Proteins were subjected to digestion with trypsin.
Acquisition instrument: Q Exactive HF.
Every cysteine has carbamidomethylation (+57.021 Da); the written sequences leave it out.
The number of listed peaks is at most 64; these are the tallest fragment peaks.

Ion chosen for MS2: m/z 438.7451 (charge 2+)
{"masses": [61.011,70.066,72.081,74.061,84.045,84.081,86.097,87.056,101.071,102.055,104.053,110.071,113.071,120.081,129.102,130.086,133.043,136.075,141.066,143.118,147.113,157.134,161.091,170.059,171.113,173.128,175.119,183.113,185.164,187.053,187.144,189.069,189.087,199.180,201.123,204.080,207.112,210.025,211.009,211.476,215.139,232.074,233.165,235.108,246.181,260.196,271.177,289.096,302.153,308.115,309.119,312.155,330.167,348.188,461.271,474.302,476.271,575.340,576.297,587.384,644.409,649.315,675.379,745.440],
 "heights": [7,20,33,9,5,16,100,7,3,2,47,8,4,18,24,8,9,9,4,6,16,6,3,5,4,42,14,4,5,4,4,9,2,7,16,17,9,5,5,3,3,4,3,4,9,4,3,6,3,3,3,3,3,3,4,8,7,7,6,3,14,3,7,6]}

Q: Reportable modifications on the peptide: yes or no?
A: None.

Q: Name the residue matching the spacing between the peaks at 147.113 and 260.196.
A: The gap amounts to 113.083; the matching residue is leucine or isoleucine (L/I) at residue mass 113.084.

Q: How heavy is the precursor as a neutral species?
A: 875.476 Da, the result of (m/z minus 1.00728) times 2.

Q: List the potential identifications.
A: MGIVTDIK - 90%; MGIITDVK - 5%

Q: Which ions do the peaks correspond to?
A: 72.08 [imm. V], 74.06 [imm. T], 84.08 [imm. K-NH3], 86.10 [imm. L/I], 104.05 [imm. M], 129.10 [y1-H2O], 130.09 [y1-NH3], 147.11 [y1], 189.07 [b2], 260.20 [y2], 302.15 [b3], 312.16 [internal TDI-H2O], 330.17 [internal TDI], 476.27 [y4], 575.34 [y5], 745.44 [y7]